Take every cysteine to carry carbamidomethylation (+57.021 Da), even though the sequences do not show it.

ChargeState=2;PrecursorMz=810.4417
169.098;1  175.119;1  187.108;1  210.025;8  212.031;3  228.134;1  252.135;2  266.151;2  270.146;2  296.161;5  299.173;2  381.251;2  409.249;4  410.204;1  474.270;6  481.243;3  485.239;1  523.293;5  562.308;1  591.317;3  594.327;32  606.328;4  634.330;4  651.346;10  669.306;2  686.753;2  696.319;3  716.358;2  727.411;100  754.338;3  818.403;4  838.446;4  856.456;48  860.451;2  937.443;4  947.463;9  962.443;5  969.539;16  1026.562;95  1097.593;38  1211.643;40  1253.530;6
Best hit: (pyro)-QIALNAGLEPGVVAER, very high, 99%
Modifications: cyclisation to pyroglutamate on the N-terminus
Matched intensity: 85%
Cleavages seen: 9 of 15
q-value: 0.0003
From protein: Chaperonin GroEL (groEL, A0AAI8ZJ92)
Taxon: Clavibacter nebraskensis
Neutral mass: 1618.869 Da
Assigned peaks: {"175.119": "y1", "474.270": "y4", "727.411": "y7", "856.456": "y8", "969.539": "y9", "1026.562": "y10", "1097.593": "y11", "1211.643": "y12", "606.328": "y12++", "296.161": "b3", "409.249": "b4", "523.293": "b5", "594.327": "b6", "651.346": "b7", "838.446": "y8-H2O", "634.330": "b7-NH3", "381.251": "a4", "228.134": "internal LN", "299.173": "internal ALN"}

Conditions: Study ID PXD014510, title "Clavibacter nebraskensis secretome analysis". The analysed material came from Clavibacter nebraskensis NCPPB 2581. Cells removed by centrifugation and filtration; filtrate concentrated (10 kDa), TCA-acetone precipitation, reduction, alkylation, dialysis, trypsin digestion, C18 desalting; nanoLC (C18, 120 min gradient) Q Exactive. Sample details: material: bacterial secretome; strain: DOAB232 (weakly aggressive); medium: tomato xylem sap (non-host). The proteins were cleaved with trypsin. Instrument | Q Exactive.